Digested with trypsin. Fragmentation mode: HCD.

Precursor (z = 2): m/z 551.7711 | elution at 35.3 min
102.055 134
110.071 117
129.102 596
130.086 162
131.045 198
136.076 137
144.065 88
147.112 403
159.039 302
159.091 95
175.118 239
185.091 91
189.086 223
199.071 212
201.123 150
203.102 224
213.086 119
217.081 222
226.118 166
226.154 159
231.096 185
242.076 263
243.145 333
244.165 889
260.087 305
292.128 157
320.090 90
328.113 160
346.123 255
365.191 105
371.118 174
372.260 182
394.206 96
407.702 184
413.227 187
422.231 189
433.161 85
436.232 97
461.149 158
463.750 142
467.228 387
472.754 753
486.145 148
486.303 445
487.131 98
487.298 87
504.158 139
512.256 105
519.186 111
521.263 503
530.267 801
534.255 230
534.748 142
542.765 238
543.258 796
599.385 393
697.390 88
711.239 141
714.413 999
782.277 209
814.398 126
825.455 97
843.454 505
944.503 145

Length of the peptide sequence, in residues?
It contains 9 residues.

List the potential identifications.
[+43.0058]-DTEDINKPK - 0.99

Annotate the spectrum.
147.11 -> y1; 244.17 -> y2; 372.26 -> y3; 486.30 -> y4; 599.39 -> y5; 714.41 -> y6; 843.45 -> y7; 422.23 -> y7^2+; 944.50 -> y8; 472.75 -> y8^2+; 159.04 -> b1; 260.09 -> b2; 504.16 -> b4; 129.10 -> y1-18; 130.09 -> y1-17; 226.15 -> y2-18; 697.39 -> y6-17; 413.23 -> y7-18^2+; 463.75 -> y8-18^2+; 242.08 -> b2-18; 371.12 -> b3-18; 486.15 -> b4-18; 131.05 -> a1; 542.77 -> p-18^2+; 543.26 -> p-17^2+; 203.10 -> internal-TE-28; 213.09 -> internal-TE-18; 231.10 -> internal-TE; 243.15 -> internal-NK; 328.11 -> internal-TED-18; 346.12 -> internal-TED; 102.06 -> imm E

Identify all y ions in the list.
y1, y2, y3, y4, y5, y6, y7 and y8.

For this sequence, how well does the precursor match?
Theoretical m/z = 551.7724, thus error = -2.3 ppm.

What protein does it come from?
Nucleolar complex protein 3 homolog (NOC3L, Q8WTT2), residues 437 to 445.